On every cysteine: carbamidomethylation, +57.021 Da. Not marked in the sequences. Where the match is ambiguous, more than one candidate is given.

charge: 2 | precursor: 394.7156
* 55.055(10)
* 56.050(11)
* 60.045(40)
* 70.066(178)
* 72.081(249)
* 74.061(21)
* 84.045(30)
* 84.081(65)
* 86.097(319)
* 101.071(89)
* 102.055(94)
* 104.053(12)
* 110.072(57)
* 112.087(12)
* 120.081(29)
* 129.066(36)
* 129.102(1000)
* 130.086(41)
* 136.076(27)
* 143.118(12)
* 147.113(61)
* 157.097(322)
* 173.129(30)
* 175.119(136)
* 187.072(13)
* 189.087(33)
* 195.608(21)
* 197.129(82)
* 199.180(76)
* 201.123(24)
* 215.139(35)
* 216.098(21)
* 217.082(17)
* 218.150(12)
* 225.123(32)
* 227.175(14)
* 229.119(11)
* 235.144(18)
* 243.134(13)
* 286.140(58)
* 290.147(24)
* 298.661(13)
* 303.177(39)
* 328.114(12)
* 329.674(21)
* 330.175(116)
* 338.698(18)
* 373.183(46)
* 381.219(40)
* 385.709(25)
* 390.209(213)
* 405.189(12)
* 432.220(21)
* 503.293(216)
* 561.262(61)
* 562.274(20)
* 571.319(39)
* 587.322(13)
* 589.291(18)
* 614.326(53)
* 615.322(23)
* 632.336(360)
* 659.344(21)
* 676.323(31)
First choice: GVELSQR 99%
Elemental formula: C32H57N11O12; Error: -2.7 ppm; Matched intensity: 71%; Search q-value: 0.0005; Measured neutral mass: 787.417 Da; Order not shown by the fragments: G1-V2
Labelled peaks:
60.045 → imm. S
72.081 → imm. V
84.045 → imm. E-H2O
86.097 → imm. L/I
101.071 → imm. Q
102.055 → imm. E
112.087 → imm. R-NH3
129.102 → a2
157.097 → b2
173.129 → int(LS-CO)
175.119 → y1
201.123 → int(LS)
215.139 → int(EL-CO)
216.098 → int(SQ)
225.123 → int(EL-H2O)
229.119 → int(VE)
243.134 → int(EL)
286.140 → b3
303.177 → y2
373.183 → y3-NH3
385.709 → prec-H2O++
390.209 → y3
503.293 → y4
632.336 → y5

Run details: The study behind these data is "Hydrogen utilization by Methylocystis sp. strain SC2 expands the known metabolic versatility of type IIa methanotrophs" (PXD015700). Species sampled: Methylocystis hydrogenophila. The digesting enzyme was trypsin. Data acquired on Q Exactive.